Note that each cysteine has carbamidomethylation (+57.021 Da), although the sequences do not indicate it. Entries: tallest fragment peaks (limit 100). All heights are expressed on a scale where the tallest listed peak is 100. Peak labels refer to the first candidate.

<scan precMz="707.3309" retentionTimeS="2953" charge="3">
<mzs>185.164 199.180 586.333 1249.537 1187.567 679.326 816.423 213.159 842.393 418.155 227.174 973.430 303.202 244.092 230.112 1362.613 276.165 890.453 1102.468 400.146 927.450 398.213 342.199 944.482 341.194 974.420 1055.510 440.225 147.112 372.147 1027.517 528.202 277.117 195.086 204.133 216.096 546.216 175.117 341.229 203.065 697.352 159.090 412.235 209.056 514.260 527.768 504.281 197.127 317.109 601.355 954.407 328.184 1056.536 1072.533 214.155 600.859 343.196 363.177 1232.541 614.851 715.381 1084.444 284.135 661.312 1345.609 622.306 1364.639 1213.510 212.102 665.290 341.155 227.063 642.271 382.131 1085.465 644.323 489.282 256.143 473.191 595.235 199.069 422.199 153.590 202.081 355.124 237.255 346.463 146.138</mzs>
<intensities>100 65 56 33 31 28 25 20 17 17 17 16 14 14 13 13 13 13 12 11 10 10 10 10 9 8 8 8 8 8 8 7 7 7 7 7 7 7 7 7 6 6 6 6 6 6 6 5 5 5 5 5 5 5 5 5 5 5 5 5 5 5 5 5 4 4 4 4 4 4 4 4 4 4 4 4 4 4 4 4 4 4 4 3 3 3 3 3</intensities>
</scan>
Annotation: 147.112: y1+, 204.133: y2+, 341.194: y3+, 398.213: y4+, 622.306: y6+, 679.326: y7+, 842.393: y8+, 973.430: y9+, 1102.468: y10+, 1249.537: y11+, 1362.613: y12+, 954.407: y17++, 213.159: b2+, 328.184: b3+, 661.312: y7-H2O+, 1084.444: y10-H2O+, 1085.465: y10-NH3+, 1345.609: y12-NH3+, 185.164: a2+, 317.109: internal DSN, 343.196: internal TQI, 418.155: internal DSNT
Suggested sequence: LVDSNTQIFEMYGSHGHGK (prob. 99%)
Modifications: none; Molecular formula: C92H138N26O30S; Theoretical neutral mass: 2118.9793 Da; Precursor mass error: -4.0 ppm; Intensity explained: 37%; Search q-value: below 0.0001; Organism: Nitrospira moscoviensis; Observed mass: 2118.971 Da; Residues whose order the peaks leave open: L1-V2, S4-Q7, S14-H15
Probably mixed in: IIDQQTEPWGVK, charge 2, m/z 707.37; its peaks: 227.174: b2+, 303.202: y3+, 342.199: b3+, 489.282: y4+, 586.333: y5+, 816.423: y7+, 944.482: y8+, 1072.533: y9+, 1187.567: y10+

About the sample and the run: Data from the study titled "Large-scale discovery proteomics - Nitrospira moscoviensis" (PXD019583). Sample organism: Nitrospira moscoviensis. Conditions of this sample: run type: fraction series; strain: M-1; genome: NZ_CP011801.1; material: cells; medium: NOB mineral salts medium with nitrite; setting: membrane bioreactor, steady state; extract: soluble protein fraction, high pH reversed-phase fractionated; fraction: high pH fraction 8. The proteins were cleaved with trypsin. Instrument: Q Exactive.